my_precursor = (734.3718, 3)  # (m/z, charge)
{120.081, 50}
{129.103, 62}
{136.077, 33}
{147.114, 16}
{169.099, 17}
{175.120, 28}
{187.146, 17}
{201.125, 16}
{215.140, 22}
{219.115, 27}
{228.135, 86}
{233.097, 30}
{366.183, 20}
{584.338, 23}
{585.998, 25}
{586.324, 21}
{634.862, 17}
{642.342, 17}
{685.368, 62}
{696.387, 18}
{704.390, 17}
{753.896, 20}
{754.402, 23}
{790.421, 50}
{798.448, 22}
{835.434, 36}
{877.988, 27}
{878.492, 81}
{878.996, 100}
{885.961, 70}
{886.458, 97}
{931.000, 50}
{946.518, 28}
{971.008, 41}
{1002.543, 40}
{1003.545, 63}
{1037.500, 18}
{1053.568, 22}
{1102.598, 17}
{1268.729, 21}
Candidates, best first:
1. EMGLTYDELDRYLLGGEVK, probability 90%
Molecular formula: C97H153N23O33S
Calculated mass: 2200.0722 Da
Intensity explained: 44%
Backbone bonds with an ion: 7 of 18
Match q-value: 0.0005
Measured neutral mass: 2200.094 Da
Residues whose order the peaks leave open: E1-M2, G3-L4, E8-R11, Y12-V18
Ions assigned: 147.11 y1 | 878.49 y8 | 696.39 y12 2+ | 753.90 y13 2+ | 835.43 y14 2+ | 885.96 y15 2+ | 971.01 y17 2+ | 129.10 y1-H2O | 584.34 y6-H2O | 233.10 a2 | 228.14 int. LGG | 136.08 imm Y | 754.40 y13 2+ M+1 | 886.46 y15 2+ M+1
Apparently also in the isolation window: FAFVGFLPAAAAER [z=2] - 175.12 y1 | 219.12 b2 | 366.18 b3 | 685.37 y7 | 798.45 y8 | 1002.54 y10

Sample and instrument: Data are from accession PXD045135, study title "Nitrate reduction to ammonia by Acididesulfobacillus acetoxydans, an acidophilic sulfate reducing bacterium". The analysed material came from Acididesulfobacillus acetoxydans. Recorded for this sample: strain: DSM 29876; material: cells; medium: anoxic basal medium with glycerol and yeast extract; time: mid-exponential phase; treatment: nitrate as electron acceptor (20 mM nitrate). Peptides were produced with trypsin as the protease. Run on Orbitrap Exploris 480, fragmented with HCD.